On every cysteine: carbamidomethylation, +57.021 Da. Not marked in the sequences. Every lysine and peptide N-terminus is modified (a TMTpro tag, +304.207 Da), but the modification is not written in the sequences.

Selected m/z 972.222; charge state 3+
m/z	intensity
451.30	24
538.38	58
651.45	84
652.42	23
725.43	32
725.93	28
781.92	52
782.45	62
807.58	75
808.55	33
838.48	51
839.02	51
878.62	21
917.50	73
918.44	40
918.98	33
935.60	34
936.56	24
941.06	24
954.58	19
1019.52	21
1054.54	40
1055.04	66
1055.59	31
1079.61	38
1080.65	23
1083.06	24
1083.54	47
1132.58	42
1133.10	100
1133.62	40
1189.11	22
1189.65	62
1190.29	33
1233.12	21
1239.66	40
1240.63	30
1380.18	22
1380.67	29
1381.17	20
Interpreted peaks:
- 451.30: y1 +K
- 538.38: y2 +S
- 651.45: y3 +I
- 807.58: y5 +GV
- 878.62: y6 +A
- 935.60: y7 +G
- 1079.61: y9 +GS
- 1239.66: y10 +C
- 725.43: b7(2+)
- 838.48: b9(2+) +LL
- 918.98: b10(2+) +C
- 1019.52: b13(2+) +GSG
- 1055.04: b14(2+) +A
- 1083.54: b15(2+) +G
- 1133.10: b16(2+) +V
- 1189.11: b17(2+) +I
- 1233.12: b18(2+) +S
- 652.42: y3 M+1
- 808.55: y5 M+1
- 936.56: y7 M+1
- 1080.65: y9 M+1
- 1240.63: y10 M+1
Leading candidate: KNENLQNLLCGSGAGVISK (confidence 99%)
Modified residues: only the fixed ones
Molecular formula: C107[13C]21H219N29[15N]6O38S
Theoretical neutral mass: 2913.6528 Da
Explained intensity: 57%
Bond coverage: 10 of 18
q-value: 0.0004
Protein: Mitochondrial thiamine pyrophosphate carrier (SLC25A19, Q9HC21)
Taxon: Homo sapiens
Measured neutral mass: 2913.644 Da
Order not shown by the fragments: K1-N7, G11-S12

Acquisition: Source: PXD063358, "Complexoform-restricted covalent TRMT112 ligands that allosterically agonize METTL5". The sample originates from Homo sapiens. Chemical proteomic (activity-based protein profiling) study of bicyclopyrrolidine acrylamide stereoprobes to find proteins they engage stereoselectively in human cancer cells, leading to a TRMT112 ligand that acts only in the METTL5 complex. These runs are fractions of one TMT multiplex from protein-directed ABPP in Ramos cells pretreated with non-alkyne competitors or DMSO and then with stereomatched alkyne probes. Conditions of this sample: strain: Ramos; material: cells; extract: streptavidin enrichment of probe-labelled proteins (protein-directed ABPP); method: TMT multiplex, MS3, Orbitrap; multiplexed conditions: DMSO or competitors FWG-1A, FWG-1B, FWG-2A, FWG-2B (50 µM, 3 h) followed by alkyne probes FWG-3A, FWG-3B, FWG-4A, FWG-4B (10 µM, 1 h); fraction: 10. Peptides were generated by digestion with trypsin. Fragmentation | CID. Fragment tolerance: 0.5 m/z.